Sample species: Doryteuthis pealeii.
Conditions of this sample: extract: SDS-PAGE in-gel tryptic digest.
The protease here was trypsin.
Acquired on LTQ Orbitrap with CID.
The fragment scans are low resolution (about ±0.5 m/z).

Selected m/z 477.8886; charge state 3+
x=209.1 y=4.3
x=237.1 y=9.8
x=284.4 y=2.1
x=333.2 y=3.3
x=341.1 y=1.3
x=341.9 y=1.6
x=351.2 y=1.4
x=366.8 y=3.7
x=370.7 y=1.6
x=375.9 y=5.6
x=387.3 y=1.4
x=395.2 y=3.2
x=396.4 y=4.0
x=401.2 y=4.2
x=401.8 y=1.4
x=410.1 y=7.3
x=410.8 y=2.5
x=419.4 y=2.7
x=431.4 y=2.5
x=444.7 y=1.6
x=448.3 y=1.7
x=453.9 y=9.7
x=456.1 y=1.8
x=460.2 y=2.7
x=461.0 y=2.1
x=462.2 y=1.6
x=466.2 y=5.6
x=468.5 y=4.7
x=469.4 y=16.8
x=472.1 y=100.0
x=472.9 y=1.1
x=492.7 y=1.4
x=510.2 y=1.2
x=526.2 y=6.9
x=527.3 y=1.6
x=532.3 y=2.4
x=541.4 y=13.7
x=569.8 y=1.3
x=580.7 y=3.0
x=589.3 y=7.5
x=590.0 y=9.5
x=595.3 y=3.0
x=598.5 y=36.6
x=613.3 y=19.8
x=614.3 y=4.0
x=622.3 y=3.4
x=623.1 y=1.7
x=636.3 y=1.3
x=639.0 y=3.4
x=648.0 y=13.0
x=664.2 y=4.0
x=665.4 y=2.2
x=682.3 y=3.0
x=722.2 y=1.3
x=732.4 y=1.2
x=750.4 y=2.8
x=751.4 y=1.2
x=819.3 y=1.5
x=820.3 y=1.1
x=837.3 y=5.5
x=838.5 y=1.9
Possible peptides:
- HVNPFSHSMYGR: very strong, 99%
Mods: none; Molecular formula: C63H90N20O17S; Precursor error: -5.1 ppm; Explained intensity: 66%; Backbone bonds with an ion: 8 of 11; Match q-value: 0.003; Source protein: Reflectin-like protein A2 (D3UA44); Location: 163-174; Measured neutral mass: 1430.644 Da; Order not shown by the fragments: P4-F5, Y10-R12
Ion assignments:
209.1	a2
237.1	b2
375.9	y6++
395.2	y3
419.4	y7++
453.9	b8++
472.1	prec-H2O+++
526.2	y4
527.3	y4 M+1
541.4	y9++
598.5	y10++
613.3	y5
614.3	y5 M+1
648.0	y11++
682.3	b6
750.4	y6
751.4	y6 M+1
837.3	y7
838.5	y7 M+1